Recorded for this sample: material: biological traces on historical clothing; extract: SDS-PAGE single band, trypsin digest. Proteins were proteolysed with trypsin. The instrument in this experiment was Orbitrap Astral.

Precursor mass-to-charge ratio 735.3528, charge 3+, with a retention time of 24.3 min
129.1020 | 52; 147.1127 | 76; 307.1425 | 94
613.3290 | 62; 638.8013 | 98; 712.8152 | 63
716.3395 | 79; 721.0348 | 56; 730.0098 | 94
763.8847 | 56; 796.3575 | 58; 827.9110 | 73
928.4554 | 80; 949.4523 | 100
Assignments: 147.1127 y_1; 307.1425 y_2; 638.8013 y_10++; 796.3575 y_12++; 613.3290 b_5; 928.4554 b_7; 763.8847 b_12++; 827.9110 b_13++; 949.4523 b_15++; 129.1020 y_1-H2O
Top candidate: LRLDDWELRDDVQNEC(+57.02)K - 90%
PTMs: carbamidomethylation on C16
Elemental formula: C92H146N28O33S
Explained intensity: 72%
Cleavages seen: 6 of 16
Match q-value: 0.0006